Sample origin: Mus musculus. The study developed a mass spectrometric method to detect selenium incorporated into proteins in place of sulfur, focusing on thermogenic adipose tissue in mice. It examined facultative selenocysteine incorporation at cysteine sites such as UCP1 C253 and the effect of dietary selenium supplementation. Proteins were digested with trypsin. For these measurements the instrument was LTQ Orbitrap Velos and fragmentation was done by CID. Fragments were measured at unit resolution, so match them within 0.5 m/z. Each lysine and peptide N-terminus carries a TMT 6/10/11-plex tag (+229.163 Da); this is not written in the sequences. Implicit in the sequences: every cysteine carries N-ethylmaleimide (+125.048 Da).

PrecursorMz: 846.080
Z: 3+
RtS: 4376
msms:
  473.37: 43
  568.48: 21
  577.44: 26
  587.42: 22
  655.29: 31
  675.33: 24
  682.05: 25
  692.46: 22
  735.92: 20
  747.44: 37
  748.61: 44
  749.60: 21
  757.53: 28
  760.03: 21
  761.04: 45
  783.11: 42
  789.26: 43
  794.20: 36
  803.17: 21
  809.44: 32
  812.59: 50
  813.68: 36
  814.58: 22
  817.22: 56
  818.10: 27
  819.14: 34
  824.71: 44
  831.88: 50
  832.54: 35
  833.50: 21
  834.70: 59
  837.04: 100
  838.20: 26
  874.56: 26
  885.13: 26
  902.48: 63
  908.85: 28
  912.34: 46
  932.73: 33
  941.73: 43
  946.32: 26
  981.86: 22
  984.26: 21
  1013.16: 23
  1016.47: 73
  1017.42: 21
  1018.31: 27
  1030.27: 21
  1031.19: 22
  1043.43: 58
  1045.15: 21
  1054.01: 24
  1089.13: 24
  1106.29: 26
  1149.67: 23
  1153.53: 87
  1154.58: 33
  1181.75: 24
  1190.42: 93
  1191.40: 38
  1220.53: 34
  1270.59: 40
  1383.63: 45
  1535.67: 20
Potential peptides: {"YFDQEMLNIHNLNYYSSR": 0.99}
Modifications: only the fixed ones | Chemical formula: C111[13C]4H167N28[15N]O34S | Cleavages seen: 11 of 17 | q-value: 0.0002 | Protein match: Dolichyl pyrophosphate Glc1Man9GlcNAc2 alpha-1,3-glucosyltransferase (Alg8, Q6P8H8) | Protein positions: 84-101 | Order taken from the database: Y1-D3, Q4-E5, L7-N8, Y15-S17
Peak labels:
675.33  y5
789.26  y6
902.48  y7
1016.47  y8
1153.53  y9
577.44  y9²⁺
747.44  y12²⁺
941.73  y15²⁺
655.29  b3
912.34  b5
1043.43  b6
1270.59  b8
1383.63  b9
692.46  b9²⁺
761.04  b10²⁺
874.56  b12²⁺
1013.16  b14²⁺
1181.75  b17²⁺
568.48  y9-H2O²⁺
1017.42  y8 isotope
1154.58  y9 isotope